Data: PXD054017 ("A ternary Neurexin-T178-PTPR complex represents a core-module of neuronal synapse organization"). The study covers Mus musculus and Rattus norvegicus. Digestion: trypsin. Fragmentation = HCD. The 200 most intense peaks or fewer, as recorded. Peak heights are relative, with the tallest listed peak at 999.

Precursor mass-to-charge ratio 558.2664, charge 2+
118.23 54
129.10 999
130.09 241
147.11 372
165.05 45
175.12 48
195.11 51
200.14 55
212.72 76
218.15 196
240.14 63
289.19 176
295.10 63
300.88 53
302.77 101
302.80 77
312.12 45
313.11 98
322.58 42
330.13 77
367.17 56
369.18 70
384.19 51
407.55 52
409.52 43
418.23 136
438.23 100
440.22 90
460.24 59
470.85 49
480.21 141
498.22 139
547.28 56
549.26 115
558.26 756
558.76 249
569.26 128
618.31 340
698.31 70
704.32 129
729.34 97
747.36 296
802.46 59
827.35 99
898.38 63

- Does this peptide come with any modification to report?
  Affirmative: cyclisation to pyroglutamate on the N-terminus.

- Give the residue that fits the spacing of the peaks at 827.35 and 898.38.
  The residue mass of alanine (A) is 71.04, which matches the gap of 71.03.

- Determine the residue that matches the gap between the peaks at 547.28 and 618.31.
  The step is 71.03; alanine (A) has residue mass 71.04 and matches it.

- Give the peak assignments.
  147.11 -> y1 +K | 218.15 -> y2 +A | 289.19 -> y3 +A | 418.23 -> y4 +E | 547.28 -> y5 +E | 618.31 -> y6 +A | 747.36 -> y7 +E | 438.23 -> y8^2+ +K | 369.18 -> b3 +[Gln->pyro-Glu]-QEK | 498.22 -> b4 +E | 569.26 -> b5 +A | 698.31 -> b6 +E | 827.35 -> b7 +E | 898.38 -> b8 +A | 129.10 -> y1-18 | 130.09 -> y1-17 | 200.14 -> y2-18 | 729.34 -> y7-18 | 480.21 -> b4-18 | 549.26 -> p-18^2+ | 558.26 -> p^2+ | 312.12 -> EAE-18 internal | 330.13 -> EAE internal | 558.76 -> p^2+ iso1

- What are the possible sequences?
  [Gln->pyro-Glu]-QEKEAEEAAK
Est. probability: 0.99
Competing matches: none

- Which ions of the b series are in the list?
  b3, b4, b5, b6, b7 and b8.

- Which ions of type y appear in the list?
  y1, y2, y3, y4, y5, y6, y7 and y8.

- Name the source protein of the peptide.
  Macoilin (Maco1, Q7TQE6, Mus musculus), residues 211 to 220 (other genes whose proteins hold it: 1).

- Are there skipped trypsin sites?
  1 (after K3).